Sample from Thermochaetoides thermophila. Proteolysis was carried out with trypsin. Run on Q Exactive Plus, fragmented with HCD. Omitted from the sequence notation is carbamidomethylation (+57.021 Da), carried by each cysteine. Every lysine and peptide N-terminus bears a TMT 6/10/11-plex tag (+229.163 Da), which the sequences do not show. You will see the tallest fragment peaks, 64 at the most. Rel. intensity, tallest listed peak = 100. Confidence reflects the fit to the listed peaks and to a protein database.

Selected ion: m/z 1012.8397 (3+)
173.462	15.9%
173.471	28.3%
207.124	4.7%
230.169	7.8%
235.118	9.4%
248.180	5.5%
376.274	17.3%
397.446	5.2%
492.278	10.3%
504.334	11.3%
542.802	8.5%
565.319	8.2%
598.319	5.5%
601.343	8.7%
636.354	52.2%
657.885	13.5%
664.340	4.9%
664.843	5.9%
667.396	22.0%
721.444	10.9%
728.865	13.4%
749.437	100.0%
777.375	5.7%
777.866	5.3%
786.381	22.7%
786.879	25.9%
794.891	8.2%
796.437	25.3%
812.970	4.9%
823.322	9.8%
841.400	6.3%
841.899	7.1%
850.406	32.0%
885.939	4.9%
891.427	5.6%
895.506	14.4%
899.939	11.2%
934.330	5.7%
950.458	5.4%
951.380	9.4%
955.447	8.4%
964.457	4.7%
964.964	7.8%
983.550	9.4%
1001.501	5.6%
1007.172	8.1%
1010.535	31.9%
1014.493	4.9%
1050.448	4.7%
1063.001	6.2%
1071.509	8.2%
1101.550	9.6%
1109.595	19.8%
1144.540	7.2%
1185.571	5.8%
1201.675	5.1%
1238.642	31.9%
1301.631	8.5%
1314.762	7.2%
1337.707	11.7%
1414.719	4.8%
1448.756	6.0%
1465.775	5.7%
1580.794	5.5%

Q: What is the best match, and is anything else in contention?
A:
* STFAIPHTENEDQVEVDVEYQK	0.99

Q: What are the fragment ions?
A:
* 207.124 = int(PH-CO)
* 230.169 = intact tag
* 235.118 = int(PH)
* 376.274 = y1
* 492.278 = b7 2+
* 504.334 = y2
* 542.802 = b8 2+
* 565.319 = b3
* 598.319 = b9-H2O 2+
* 636.354 = b4
* 664.340 = b10 2+
* 664.843 = b10 2+ 13C
* 667.396 = y3
* 721.444 = a5
* 728.865 = b11 2+
* 749.437 = b5
* 777.375 = b12-H2O 2+
* 777.866 = b12-NH3 2+
* 786.381 = b12 2+
* 786.879 = b12 2+ 13C
* 796.437 = y4
* 841.400 = b13-H2O 2+
* 841.899 = b13-NH3 2+
* 850.406 = b13 2+
* 891.427 = b14-NH3 2+
* 895.506 = y5
* 899.939 = b14 2+
* 955.447 = b15-H2O 2+
* 964.457 = b15 2+
* 964.964 = b15 2+ 13C
* 983.550 = b7
* 1007.172 = p-NH3 3+
* 1010.535 = y6
* 1063.001 = b17-NH3 2+
* 1071.509 = b17 2+
* 1109.595 = y7
* 1144.540 = y17 2+
* 1185.571 = b19 2+
* 1238.642 = y8
* 1301.631 = y20-NH3 2+
* 1337.707 = y9
* 1448.756 = y10-NH3
* 1465.775 = y10
* 1580.794 = y11

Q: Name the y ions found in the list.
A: y1, y2, y3, y4, y5, y6, y7, y8, y9, y10, y11 and y17.